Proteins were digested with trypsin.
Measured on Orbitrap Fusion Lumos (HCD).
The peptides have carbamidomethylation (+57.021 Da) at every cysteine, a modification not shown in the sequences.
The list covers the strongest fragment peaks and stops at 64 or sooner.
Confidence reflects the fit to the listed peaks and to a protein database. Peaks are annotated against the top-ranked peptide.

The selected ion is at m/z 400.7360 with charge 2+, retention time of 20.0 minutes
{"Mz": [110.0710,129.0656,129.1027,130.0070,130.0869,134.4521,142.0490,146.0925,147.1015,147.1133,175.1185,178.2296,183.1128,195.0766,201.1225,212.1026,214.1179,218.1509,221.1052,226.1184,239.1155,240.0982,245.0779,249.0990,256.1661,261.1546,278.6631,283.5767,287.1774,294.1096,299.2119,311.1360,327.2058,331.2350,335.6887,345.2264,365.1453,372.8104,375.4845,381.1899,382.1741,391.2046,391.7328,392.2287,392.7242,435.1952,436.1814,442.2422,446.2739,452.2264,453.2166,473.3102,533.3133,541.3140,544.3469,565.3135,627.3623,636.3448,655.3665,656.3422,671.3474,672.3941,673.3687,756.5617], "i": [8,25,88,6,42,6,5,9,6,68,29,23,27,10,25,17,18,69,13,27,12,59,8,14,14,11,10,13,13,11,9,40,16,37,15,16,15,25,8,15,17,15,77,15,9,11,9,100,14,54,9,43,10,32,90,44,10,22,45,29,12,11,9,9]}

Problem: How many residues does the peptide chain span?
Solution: 8 residues.

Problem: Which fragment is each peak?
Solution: 147.1133 is y1, 218.1509 is y2, 331.2350 is y3, 473.3102 is y5, 544.3469 is y6, 129.1027 is y1-H2O, 130.0869 is y1-NH3, 201.1225 is y2-NH3, 239.1155 is b2-H2O, 240.0982 is b2-NH3, 311.1360 is b3-NH3, 381.1899 is b4-H2O, 382.1741 is b4-NH3, 452.2264 is b5-H2O, 565.3135 is b6-H2O, 636.3448 is b7-H2O, 391.7328 is p-H2O^2+, 214.1179 is AAA internal, 256.1661 is AAL internal, 327.2058 is AAAL internal

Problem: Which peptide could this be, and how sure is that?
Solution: QQAAALAK - 99%

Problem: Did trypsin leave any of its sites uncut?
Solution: None present.

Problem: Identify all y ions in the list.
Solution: y1, y2, y3, y5 and y6.

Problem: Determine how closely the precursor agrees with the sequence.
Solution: m/z (calc) = 400.7349; error = +2.8 ppm.